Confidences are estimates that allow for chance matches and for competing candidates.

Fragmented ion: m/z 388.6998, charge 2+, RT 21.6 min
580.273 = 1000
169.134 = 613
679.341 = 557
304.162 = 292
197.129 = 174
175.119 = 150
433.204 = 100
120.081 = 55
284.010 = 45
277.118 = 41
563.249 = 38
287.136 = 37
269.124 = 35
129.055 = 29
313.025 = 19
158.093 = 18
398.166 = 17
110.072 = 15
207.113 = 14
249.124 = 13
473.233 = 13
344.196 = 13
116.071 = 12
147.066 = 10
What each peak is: 175.12 [y1], 304.16 [y2], 433.20 [y3], 580.27 [y4], 679.34 [y5], 197.13 [b2], 344.20 [b3], 158.09 [y1-NH3], 287.14 [y2-NH3], 563.25 [y4-NH3], 169.13 [a2], 249.12 [internal FE-CO], 277.12 [internal FE], 120.08 [imm. F]
Putative peptide: PVFEER (confidence 99%)
Modifications: none
Theoretical neutral mass: 775.3865 Da
Mass error: -1.8 ppm
Intensity explained: 94%
Cleavages seen: 5 of 5
From protein: Synaptotagmin-17 (SYT17, Q9BSW7)
Location: 254-259
Protein's organism: Homo sapiens

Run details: The sample was sourced from Homo sapiens. Protein cleavage by trypsin. Fragmentation = HCD.